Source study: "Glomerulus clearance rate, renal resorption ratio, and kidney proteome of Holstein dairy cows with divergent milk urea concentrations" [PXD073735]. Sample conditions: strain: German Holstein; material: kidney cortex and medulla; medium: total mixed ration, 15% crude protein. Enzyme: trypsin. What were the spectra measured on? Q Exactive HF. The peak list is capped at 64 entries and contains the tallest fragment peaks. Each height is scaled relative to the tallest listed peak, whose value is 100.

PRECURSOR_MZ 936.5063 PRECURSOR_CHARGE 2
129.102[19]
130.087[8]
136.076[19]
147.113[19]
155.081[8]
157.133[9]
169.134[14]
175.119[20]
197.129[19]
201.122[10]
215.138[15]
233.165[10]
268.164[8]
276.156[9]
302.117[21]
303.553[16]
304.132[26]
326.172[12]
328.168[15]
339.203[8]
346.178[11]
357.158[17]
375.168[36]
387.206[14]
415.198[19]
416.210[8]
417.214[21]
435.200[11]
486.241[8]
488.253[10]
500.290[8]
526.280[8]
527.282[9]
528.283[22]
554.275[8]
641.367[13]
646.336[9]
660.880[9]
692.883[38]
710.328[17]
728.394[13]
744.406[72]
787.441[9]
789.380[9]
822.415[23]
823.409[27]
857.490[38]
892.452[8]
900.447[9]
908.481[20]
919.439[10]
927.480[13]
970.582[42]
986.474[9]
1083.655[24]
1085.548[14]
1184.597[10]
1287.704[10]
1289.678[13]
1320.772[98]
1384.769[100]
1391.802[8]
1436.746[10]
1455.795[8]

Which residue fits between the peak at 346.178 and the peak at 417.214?
The gap amounts to 71.036; the matching residue is alanine (A) at residue mass 71.037.

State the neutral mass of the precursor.
1870.998 Da, which is the difference m/z − 1.00728 multiplied by 2.

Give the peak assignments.
y1 (175.119) | y3 (435.200) | y6 (744.406) | y7 (857.490) | y8 (970.582) | y9 (1083.655) | y11 (1287.704) | y12 (1384.769) | y12^2+ (692.883) | y13 (1455.795) | y13^2+ (728.394) | b2 (215.138) | b3 (346.178) | b4 (417.214) | b5 (488.253) | y12-CH4SO (1320.772) | y13-CH4SO (1391.802) | b2-H2O (197.129) | b3-H2O (328.168) | internal-PGM(ox) (302.117) | internal-TMA (304.132) | internal-TMAA (375.168) | internal-PGM(ox)I (415.198) | internal-PGM(ox)IL (528.283) | internal-PGM(ox)ILL (641.367)

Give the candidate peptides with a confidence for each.
ITMAAPGM(ox)ILLPVLMER 90%

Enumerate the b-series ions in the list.
b2, b3, b4 and b5.

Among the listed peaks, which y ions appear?
y1, y3, y6, y7, y8, y9, y11, y12 and y13.

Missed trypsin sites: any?
None present.